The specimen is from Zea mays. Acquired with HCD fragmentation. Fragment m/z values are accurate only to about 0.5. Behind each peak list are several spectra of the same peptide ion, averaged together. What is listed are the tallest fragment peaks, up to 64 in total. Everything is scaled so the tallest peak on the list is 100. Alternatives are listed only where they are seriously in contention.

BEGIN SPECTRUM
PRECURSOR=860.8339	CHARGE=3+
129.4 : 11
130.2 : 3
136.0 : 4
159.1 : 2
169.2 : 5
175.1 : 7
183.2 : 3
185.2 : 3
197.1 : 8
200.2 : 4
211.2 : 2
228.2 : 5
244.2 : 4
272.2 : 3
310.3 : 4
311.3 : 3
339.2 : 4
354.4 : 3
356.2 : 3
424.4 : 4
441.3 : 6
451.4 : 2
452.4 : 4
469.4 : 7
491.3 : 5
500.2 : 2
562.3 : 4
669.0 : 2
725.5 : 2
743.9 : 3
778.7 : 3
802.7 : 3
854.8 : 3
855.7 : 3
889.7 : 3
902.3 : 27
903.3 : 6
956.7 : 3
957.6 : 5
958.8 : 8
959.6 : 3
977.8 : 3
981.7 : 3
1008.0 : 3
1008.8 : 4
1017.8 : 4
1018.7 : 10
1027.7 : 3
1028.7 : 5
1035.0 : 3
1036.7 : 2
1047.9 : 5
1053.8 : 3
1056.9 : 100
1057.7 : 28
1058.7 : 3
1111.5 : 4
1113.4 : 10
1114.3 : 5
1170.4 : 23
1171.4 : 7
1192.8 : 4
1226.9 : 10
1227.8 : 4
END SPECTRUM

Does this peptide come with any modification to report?
Modifications to report: none.

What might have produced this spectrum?
KLNLPVLPTTTIGSFPQTVELRR
Confidence: 99%

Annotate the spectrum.
175.1 is y1+ | 339.2 is b3-NH3+ | 356.2 is b3+ | 469.4 is b4+ | 778.7 is b7+ | 902.3 is y16++ | 958.8 is y17++ | 1056.9 is y19++ | 1113.4 is y20++ | 1170.4 is y21++ | 1226.9 is y22++

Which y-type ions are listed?
y1, y16, y17, y19, y20, y21 and y22.

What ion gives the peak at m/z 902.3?
For m/z 902.3, the assignment is y16++: the last 16 residues (PTTTIGSFPQTVELRR), charge 2+.